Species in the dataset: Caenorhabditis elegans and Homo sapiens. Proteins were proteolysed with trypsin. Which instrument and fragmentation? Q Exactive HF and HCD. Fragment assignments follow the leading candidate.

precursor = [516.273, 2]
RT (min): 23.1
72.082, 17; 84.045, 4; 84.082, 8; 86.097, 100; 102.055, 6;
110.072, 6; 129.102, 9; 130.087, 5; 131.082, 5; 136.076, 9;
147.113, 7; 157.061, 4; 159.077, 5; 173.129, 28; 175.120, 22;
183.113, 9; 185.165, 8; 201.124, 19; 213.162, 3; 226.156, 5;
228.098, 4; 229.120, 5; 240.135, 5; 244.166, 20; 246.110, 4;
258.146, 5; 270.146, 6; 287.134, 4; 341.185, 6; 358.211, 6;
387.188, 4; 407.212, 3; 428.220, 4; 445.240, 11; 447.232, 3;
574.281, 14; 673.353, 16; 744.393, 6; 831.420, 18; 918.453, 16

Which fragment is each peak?
147.113 (y1+), 244.166 (y2+), 358.211 (y3+), 445.240 (y4+), 574.281 (y5+), 673.353 (y6+), 744.393 (y7+), 831.420 (y8+), 918.453 (y9+), 201.124 (b2+), 129.102 (y1-H2O+), 130.087 (y1-NH3+), 226.156 (y2-H2O+), 428.220 (y4-NH3+), 407.212 (y8-H2O++), 183.113 (b2-H2O+), 270.146 (b3-H2O+), 341.185 (b4-H2O+), 173.129 (a2+), 131.082 (SA-CO internal), 159.077 (SA internal), 228.098 (SSA-H2O internal), 229.120 (VE internal), 240.135 (SAV-H2O internal), 246.110 (SSA internal), 258.146 (SAV internal), 387.188 (SAVE internal), 72.082 (immonium V), 84.045 (immonium E-H2O), 84.082 (immonium K-NH3), 86.097 (immonium L/I), 102.055 (immonium E)

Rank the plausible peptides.
ISSAVESNPK, 99%